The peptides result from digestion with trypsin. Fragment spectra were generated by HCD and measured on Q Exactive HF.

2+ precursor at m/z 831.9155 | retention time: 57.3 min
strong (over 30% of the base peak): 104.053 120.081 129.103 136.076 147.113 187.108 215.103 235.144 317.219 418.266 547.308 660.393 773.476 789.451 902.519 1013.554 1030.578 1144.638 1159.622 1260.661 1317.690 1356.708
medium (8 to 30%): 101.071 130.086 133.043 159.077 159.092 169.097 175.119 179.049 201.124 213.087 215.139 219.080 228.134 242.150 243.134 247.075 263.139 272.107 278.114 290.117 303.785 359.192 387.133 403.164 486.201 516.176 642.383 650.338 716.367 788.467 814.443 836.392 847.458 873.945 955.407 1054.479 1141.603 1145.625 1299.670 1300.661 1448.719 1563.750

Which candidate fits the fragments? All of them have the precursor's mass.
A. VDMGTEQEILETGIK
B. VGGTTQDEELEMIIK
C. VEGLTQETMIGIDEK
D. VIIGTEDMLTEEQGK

A

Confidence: 99%
Fragment matches: 101.071 Imm-Q, 104.053 Imm-M, 129.103 y1-H2O, 130.086 y1-NH3, 147.113 y1, 159.077 internal-GT, 187.108 a2, 215.103 b2, 215.139 internal-EI-CO, 219.080 internal-DM-CO, 243.134 internal-EI, 247.075 internal-DM, 272.107 internal-MGT-H2O, 290.117 internal-MGT, 317.219 y3, 403.164 b4, 418.266 y4, 486.201 b5-H2O, 547.308 y5, 642.383 y6-H2O, 650.338 y12-H2O^2, 660.393 y6, 773.476 y7, 902.519 y8, 1013.554 y9-NH3, 1030.578 y9, 1141.603 y10-H2O, 1159.622 y10, 1260.661 y11, 1299.670 y12-H2O, 1300.661 y12-NH3, 1317.690 y12, 1448.719 y13, 1563.750 y14